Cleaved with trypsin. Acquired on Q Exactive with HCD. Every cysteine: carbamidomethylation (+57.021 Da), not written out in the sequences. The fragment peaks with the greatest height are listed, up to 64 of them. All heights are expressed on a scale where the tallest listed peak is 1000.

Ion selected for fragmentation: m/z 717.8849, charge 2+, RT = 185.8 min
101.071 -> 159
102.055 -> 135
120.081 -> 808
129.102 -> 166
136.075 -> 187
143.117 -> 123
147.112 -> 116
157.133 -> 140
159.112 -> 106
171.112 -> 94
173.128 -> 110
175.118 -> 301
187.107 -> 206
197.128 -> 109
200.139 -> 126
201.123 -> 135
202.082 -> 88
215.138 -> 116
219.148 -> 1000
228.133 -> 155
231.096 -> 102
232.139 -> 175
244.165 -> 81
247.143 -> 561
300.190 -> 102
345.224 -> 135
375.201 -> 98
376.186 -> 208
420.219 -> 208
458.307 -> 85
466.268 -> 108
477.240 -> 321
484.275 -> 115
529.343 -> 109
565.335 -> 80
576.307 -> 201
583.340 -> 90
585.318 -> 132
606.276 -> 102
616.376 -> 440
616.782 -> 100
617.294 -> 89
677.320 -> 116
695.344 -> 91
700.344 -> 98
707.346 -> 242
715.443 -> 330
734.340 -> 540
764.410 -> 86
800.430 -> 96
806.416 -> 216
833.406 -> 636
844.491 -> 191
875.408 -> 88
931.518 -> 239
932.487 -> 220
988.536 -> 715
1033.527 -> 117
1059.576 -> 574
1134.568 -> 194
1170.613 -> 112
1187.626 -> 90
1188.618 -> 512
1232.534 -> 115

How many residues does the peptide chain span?
14 residues long.

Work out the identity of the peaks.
{"102.06": "imm E", "120.08": "imm F", "143.12": "int(LG-CO)", "159.11": "int(VS-CO)", "171.11": "int(LG)", "175.12": "y1", "187.11": "int(VS)", "219.15": "a2", "232.14": "y2", "247.14": "b2", "345.22": "y3", "376.19": "b3", "458.31": "y4", "466.27": "y9^2", "529.34": "y5", "616.38": "y6", "715.44": "y7", "844.49": "y8", "931.52": "y9", "988.54": "y10", "1059.58": "y11", "1170.61": "y12-H2O", "1188.62": "y12"}

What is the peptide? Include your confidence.
* FVQ[Deamidated]AGSEVSALLGR, 0.95

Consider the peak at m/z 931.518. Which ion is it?
m/z 931.518: y9, the last 9 residues (SEVSALLGR), charge 1+.

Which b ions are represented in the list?
b2 and b3.

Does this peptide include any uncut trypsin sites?
The peptide contains none.